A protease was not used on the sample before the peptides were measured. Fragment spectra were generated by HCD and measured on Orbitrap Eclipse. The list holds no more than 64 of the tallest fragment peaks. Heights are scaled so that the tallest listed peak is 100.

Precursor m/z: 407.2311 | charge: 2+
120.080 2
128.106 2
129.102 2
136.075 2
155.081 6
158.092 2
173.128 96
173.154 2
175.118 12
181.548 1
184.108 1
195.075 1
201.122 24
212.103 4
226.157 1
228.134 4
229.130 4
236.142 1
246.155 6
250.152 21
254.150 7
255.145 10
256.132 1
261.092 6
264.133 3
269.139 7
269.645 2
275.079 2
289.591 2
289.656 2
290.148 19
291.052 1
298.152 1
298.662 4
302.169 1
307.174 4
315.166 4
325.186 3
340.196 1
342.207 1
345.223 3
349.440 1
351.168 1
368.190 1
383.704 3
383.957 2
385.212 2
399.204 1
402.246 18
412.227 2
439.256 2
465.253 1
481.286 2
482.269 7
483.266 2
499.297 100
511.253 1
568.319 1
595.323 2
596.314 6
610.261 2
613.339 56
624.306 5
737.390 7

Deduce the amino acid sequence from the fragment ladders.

From precursor m/z 407.2311 and charge 2+, the neutral mass comes to 812.448 Da.

y fragments, read from the C-terminus, starting with one water and one proton (19.018):
y1 175.118: +156.100 = R
y2 246.155: +71.037 = A
y3 345.223: +99.068 = V
y4 402.246: +57.023 = G
y5 499.297: +97.051 = P
y6 613.339: +114.042 = N
Delta mass, final y ion to intact peptide (MH+): 200.12 = a gap (could be L/I + S, or T + V, in either order)

b series, read from the N-terminus, starting from a proton (1.007):
b2 201.122: +200.115 = a gap (could be L/I + S, or T + V, in either order)
b3 315.166: +114.044 = N

These singly charged ions give only part of the sequence: <200.115>NPGVAR.

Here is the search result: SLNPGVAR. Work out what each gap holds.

The gap of 200.115 is SL, calculated 200.116.
Peptide mass: 812.450 Da (calculated).

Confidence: 0.99
Matched peaks: 499.297 = y5; 173.128 = a2; 613.339 = y6; 201.122 = b2; 250.152 = y5^2+; 402.246 = y4; 175.118 = y1; 254.150 = internal-PGV; 482.269 = y5-17; 246.155 = y2; 155.081 = internal-PG; 596.314 = y6-17; 228.134 = internal-LN; 212.103 = internal-NP; 307.174 = y6^2+; 229.130 = y2-17; 315.166 = b3; 298.662 = y6-17^2+; 325.186 = internal-LNP; 345.223 = y3; 158.092 = y1-17; 368.190 = internal-NPGV; 184.108 = internal-NP-28